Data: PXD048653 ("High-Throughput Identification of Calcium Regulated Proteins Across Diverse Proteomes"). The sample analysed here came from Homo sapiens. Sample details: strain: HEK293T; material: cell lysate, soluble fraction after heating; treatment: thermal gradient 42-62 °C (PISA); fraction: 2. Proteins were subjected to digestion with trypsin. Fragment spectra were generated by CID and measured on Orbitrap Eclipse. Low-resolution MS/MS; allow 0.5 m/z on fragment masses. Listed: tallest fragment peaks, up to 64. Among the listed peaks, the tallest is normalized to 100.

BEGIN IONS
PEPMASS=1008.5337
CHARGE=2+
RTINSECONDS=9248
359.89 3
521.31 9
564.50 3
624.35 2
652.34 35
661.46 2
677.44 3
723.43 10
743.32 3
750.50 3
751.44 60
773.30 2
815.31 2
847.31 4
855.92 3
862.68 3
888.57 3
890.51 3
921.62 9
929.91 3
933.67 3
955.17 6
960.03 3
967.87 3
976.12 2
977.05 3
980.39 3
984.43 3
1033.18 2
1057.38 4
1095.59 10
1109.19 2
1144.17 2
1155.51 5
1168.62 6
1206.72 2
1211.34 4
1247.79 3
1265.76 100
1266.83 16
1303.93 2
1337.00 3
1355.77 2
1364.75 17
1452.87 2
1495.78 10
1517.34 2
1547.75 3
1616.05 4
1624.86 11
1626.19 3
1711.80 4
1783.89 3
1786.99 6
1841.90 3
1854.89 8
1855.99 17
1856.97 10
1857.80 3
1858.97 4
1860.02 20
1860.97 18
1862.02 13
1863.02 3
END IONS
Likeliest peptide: [TMTpro]-SEMVPSC[Carbamidomethyl]PFIYIIR
Chance of being right: 0.99
Monoisotopic mass: 2015.0545 Da | Precursor mass error: -0.8 ppm | Share of listed intensity explained: 60% | Source protein: Nuclear pore complex protein Nup85 (NUP85, Q9BW27) | Taxon: Homo sapiens | Observed mass: 2015.053 Da
Ions assigned: 564.50 = y4; 677.44 = y5 +I; 921.62 = y7 +PF; 1168.62 = y9 +SC[Carbamidomethyl]; 1265.76 = y10 +P; 1364.75 = y11 +V; 1495.78 = y12 +M; 1624.86 = y13 +E; 521.31 = b2 +[TMTpro]-SE; 652.34 = b3 +M; 751.44 = b4 +V; 1095.59 = b7 +PSC[Carbamidomethyl]; 1452.87 = b10 +PFI; 1841.90 = b13 +YII; 1247.79 = y10-H2O; 624.35 = a3; 723.43 = a4; 1266.83 = y10+i